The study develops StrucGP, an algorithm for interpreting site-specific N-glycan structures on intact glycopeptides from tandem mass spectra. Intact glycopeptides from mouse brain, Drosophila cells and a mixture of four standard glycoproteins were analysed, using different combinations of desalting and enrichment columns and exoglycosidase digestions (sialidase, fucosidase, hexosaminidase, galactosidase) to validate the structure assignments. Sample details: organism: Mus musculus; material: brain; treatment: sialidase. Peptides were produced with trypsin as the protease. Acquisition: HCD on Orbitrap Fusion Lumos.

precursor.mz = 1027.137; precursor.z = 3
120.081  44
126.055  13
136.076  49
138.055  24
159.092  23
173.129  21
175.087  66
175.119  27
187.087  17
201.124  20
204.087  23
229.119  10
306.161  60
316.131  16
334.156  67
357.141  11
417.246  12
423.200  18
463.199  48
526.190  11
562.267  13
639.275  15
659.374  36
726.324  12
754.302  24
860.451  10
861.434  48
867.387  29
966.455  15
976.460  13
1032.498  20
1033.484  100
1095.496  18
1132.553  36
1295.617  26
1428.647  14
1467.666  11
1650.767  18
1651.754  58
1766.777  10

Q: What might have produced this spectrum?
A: FWEVISDEHGIDPSGN(deam)YVGDSDLQ(deam)LER, probability 95%

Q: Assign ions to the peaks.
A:
| m/z | ion |
|---|---|
| 120.081 | imm F |
| 136.076 | imm Y |
| 159.092 | imm W |
| 173.129 | int(IS-CO) |
| 175.119 | y1+ |
| 201.124 | int(IS) |
| 229.119 | int(EV) |
| 306.161 | a2+ |
| 316.131 | int(WE) |
| 334.156 | b2+ |
| 357.141 | int(DPSG) |
| 417.246 | y3+ |
| 423.200 | int(HGID) |
| 463.199 | b3+ |
| 562.267 | b4+ |
| 659.374 | y5+ |
| 861.434 | y7+ |
| 976.460 | y8+ |
| 1033.484 | y9+ |
| 1132.553 | y10+ |
| 1295.617 | y11+ |
| 1428.647 | b12+ |
| 1467.666 | y13+ |
| 1651.754 | y15+ |
| 1766.777 | y16+ |

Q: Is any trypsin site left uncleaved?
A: None were missed.